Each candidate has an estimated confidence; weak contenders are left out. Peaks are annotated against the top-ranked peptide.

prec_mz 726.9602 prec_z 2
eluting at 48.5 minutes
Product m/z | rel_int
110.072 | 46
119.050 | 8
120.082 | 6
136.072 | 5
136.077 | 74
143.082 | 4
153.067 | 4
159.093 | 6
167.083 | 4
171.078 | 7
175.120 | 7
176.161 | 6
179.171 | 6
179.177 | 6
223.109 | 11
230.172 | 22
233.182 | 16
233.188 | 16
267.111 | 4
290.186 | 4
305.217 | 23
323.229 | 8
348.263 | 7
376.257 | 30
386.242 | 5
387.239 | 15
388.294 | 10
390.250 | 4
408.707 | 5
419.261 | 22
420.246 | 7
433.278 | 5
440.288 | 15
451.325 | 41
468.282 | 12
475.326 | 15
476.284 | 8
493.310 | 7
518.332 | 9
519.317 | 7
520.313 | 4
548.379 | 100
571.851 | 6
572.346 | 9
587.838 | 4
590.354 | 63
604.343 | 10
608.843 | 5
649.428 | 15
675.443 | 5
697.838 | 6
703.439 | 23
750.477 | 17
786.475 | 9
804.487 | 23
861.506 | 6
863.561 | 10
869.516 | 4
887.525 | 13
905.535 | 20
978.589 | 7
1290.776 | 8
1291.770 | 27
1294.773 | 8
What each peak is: 451.325 y(1), 548.379 y(2), 649.428 y(3), 750.477 y(4), 863.561 y(5), 978.589 y(6), 376.257 b(1), 475.326 b(2), 590.354 b(3), 703.439 b(4), 804.487 b(5), 905.535 b(6), 572.346 b(3)-18, 786.475 b(5)-18, 887.525 b(6)-18, 348.263 a(1), 675.443 a(4), 305.217 tag ion
Best candidate: (tmtpro)-AVDITTPK(tmtpro)
Confidence: confident
Monoisotopic mass: 1451.8845 Da; Matched intensity: 47%; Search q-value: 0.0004; Source protein: PC4 and SFRS1-interacting protein (Psip1, Q99JF8); Protein positions: 136-143; Taxon: Mus musculus; Measured neutral mass: 1451.906 Da; Order not shown by the fragments: none

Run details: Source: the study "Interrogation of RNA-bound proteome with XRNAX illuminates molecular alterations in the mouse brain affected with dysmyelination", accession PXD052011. Taxon: Mus musculus. The sample: material: whole brain. Digestion enzyme: trypsin. The instrument was Q Exactive HF-X, and the fragmentation method was HCD.